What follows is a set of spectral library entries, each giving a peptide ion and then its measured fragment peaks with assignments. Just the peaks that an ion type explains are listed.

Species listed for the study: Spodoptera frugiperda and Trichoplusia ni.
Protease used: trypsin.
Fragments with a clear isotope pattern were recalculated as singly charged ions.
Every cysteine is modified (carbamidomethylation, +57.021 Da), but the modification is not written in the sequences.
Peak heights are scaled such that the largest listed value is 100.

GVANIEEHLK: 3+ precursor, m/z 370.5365
110.072	13	immonium H
129.102	100	a2+
130.086	6	y1-NH3+
147.113	9	y1+
157.097	15	b2+
158.091	3	internal AN-CO
186.087	24	internal AN
200.139	10	a3+
215.139	2	internal IE-CO
223.156	3	internal HL-CO
228.134	2	b3+
243.133	1	internal IE
249.098	4	internal EH-H2O
251.150	7	internal HL
260.197	7	y2+
267.109	7	internal EH
362.182	1	internal EHL-H2O
378.141	7	internal EEH-H2O
380.193	5	internal EHL
396.151	11	internal EEH
397.256	9	y3+
508.289	3	y4-H2O+
509.234	8	internal IEEH
526.300	9	y4+
637.328	9	y5-H2O+
655.341	20	y5+
768.425	13	y6+
865.442	3	y7-NH3+
882.465	2	y7+
936.479	1	y8-NH3+
Assignment confidence: 0.99

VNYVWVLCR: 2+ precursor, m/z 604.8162
136.076	10	immonium Y
159.092	3	immonium W
175.119	4	y1+
186.125	2	a2+
197.093	5	b2-NH3+
214.119	45	b2+
286.153	3	internal VW
335.152	4	y2+
377.181	21	b3+
448.237	9	y3+
547.303	20	y4+
733.381	100	y5+
832.453	49	y6+
995.515	45	y7+
1109.560	5	y8+
Assignment confidence: 0.99

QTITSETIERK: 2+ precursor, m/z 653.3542
212.103	11	b2-H2O+
230.115	10	b2+
303.214	6	y2+
427.219	11	b4-NH3+
482.260	8	y8++
646.383	10	y5+
775.432	22	y6+
862.466	46	y7+
963.518	100	y8+
1076.595	60	y9+
Assignment confidence: 0.99

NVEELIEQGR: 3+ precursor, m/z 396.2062
175.119	33	y1+
186.123	49	a2+
214.118	36	b2+
232.142	12	y2+
259.094	13	internal EE
343.165	18	b3+
360.199	50	y3+
471.233	46	y4-H2O+
472.209	38	b4+
489.242	100	y4+
602.325	15	y5+
Assignment confidence: 0.99